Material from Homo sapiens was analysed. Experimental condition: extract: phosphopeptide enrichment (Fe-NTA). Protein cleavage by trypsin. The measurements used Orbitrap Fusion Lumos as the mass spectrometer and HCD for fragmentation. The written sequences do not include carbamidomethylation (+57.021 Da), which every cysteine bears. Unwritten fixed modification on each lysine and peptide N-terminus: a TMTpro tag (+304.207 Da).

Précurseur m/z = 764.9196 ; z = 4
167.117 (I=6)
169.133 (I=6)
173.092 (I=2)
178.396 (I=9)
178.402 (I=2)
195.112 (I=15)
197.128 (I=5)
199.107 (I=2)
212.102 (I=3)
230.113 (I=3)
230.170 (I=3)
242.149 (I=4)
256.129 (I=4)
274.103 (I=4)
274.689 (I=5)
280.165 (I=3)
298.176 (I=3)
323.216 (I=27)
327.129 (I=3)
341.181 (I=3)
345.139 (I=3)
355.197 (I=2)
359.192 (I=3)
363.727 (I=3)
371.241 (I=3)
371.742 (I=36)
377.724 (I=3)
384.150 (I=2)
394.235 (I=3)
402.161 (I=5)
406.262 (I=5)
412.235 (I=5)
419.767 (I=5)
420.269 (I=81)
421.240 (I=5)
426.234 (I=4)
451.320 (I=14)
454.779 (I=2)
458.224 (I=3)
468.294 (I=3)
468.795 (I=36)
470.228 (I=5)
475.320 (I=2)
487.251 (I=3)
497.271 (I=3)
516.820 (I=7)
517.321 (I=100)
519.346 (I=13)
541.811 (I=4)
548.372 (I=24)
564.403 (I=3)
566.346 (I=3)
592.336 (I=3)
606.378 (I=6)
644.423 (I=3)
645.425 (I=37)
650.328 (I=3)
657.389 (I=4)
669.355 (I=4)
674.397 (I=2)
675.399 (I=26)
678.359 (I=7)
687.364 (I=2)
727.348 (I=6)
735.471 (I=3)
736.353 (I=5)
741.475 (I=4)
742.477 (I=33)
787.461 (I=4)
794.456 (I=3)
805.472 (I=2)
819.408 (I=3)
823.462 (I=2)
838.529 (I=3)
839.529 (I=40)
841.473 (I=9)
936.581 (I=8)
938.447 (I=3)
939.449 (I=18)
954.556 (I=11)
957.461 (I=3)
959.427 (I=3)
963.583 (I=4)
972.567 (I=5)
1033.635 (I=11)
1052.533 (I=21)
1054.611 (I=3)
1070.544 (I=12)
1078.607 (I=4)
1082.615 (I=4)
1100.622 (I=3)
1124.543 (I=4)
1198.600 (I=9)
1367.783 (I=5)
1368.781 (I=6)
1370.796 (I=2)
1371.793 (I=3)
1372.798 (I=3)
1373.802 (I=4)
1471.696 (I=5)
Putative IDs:
* TLSS[+79.9663]PSLQTDGIAATPVPPPPPPK (98%)
Modifications: phosphorylation on S4
Calculated mass: 3055.6492 Da
Mass error: +0.0 ppm
Intensity explained: 75%
Source protein: Dedicator of cytokinesis protein 5 (DOCK5, Q9H7D0)
Measured neutral mass: 3055.649 Da
Residues whose order the peaks leave open: S4-S6, T9-G11, I12-V17
Explained peaks:
y(1) 451.320
y(2) 548.372
y(2)(2+) 274.689
y(3) 645.425
y(3)(2+) 323.216
y(4) 742.477
y(4)(2+) 371.742
y(5) 839.529
y(5)(2+) 420.269
y(6) 936.581
y(6)(2+) 468.795
y(7) 1033.635
y(7)(2+) 517.321
b(1) 406.262
b(2) 519.346
b(3) 606.378
b(6) 957.461
b(7) 1070.544
b(8) 1198.600
b(11) 1471.696
y(10)-NH3(2+) 657.389
b(4)-H3PO4 675.399
b(6)-H2O 939.449
b(7)-H3PO4 972.567
b(7)-H2O 1052.533
b(8)-H3PO4 1100.622
int(PP-CO) 167.117
int(PV-CO) 169.133
int(AT) 173.092
int(PP) 195.112
int(PV) 197.128
int(TP) 199.107
int(QT-H2O) 212.102
int(QT) 230.113
int(LQ) 242.149
int(TDG) 274.103
int(PSL-H2O) 280.165
int(PSL) 298.176
int(QTD-H2O) 327.129
int(AATP) 341.181
int(QTD) 345.139
int(QTDG) 402.161
int(PSLQ) 426.234
int(LQTD) 458.224